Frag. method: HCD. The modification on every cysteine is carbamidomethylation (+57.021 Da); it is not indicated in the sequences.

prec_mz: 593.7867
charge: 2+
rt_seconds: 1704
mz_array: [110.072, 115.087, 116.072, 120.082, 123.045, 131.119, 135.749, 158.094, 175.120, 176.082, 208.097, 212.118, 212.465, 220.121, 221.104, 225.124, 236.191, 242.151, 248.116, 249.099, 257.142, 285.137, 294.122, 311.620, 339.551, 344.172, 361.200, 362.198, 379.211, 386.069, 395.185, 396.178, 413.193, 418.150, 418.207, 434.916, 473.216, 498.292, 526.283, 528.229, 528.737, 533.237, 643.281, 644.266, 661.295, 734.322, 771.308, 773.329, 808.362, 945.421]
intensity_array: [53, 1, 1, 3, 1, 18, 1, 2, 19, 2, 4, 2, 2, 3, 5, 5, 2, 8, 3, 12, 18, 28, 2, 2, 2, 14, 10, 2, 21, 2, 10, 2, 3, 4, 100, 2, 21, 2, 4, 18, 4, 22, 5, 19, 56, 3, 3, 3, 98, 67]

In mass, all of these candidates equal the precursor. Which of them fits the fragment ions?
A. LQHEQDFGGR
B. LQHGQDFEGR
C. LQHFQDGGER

LQHFQDGGER, listed as C. b and y ions with a match: 6 for A, 6 for B and 10 for C.

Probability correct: 0.99
Peak identities:
H immonium: 110.072
F immonium: 120.082
y1-NH3: 158.094
y1: 175.120
b2-NH3: 225.124
b2: 242.151
int. HF-CO: 257.142
int. HF: 285.137
b3-H2O: 361.200
b3: 379.211
y7-NH3^2+: 396.178
int. QHF: 413.193
y4: 418.207
y8^2+: 473.216
b4: 526.283
y9-NH3^2+: 528.737
y5: 533.237
y6-H2O: 643.281
y6-NH3: 644.266
y6: 661.295
y7: 808.362
y8: 945.421